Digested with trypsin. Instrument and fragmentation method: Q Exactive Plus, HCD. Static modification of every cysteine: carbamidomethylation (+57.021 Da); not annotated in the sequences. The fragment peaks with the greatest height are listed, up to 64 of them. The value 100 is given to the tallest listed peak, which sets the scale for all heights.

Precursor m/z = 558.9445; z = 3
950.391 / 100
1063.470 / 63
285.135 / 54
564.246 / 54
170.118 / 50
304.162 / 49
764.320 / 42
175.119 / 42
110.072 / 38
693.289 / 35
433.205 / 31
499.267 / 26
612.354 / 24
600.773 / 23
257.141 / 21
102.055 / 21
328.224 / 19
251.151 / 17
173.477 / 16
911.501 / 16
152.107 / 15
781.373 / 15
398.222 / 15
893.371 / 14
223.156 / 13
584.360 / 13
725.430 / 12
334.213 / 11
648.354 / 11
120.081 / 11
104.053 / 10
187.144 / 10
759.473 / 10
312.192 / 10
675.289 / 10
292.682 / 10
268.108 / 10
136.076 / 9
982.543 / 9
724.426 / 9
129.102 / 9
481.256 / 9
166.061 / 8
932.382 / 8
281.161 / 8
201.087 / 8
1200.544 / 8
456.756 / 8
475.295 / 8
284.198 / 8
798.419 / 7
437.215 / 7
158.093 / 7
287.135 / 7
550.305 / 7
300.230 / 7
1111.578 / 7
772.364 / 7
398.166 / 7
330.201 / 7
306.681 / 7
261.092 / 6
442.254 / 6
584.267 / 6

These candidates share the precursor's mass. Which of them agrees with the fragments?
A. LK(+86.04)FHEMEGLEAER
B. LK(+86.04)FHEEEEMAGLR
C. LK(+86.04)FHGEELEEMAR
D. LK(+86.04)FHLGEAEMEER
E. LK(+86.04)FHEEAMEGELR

LK(+86.04)FHLGEAEMEER, candidate D. Matched b and y ions stand at 10 for A, 9 for B, 10 for C, 20 for D and 9 for E.

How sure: highly likely, 90%
Peak annotations: [(950.391, "y8"), (1063.470, "y9"), (285.135, "internal-FH"), (564.246, "y4"), (304.162, "y2"), (764.320, "y6"), (175.119, "y1"), (110.072, "imm. H"), (693.289, "y5"), (433.205, "y3"), (499.267, "internal-K(+86.04)FH"), (612.354, "b4"), (600.773, "y10^2"), (257.141, "internal-FH-CO"), (102.055, "imm. E"), (328.224, "b2"), (251.151, "internal-HL"), (911.501, "b7"), (781.373, "y12^2"), (398.222, "internal-FHL"), (893.371, "y7"), (223.156, "internal-HL-CO"), (584.360, "a4"), (725.430, "b5"), (120.081, "imm. F"), (104.053, "imm. M"), (982.543, "b8"), (932.382, "y8-H2O"), (201.087, "internal-EA"), (1200.544, "y10"), (475.295, "b3"), (437.215, "internal-HLGE"), (158.093, "y1-NH3"), (287.135, "y2-NH3"), (300.230, "a2"), (1111.578, "b9"), (772.364, "y12-H2O^2"), (306.681, "b4^2"), (261.092, "internal-EM")]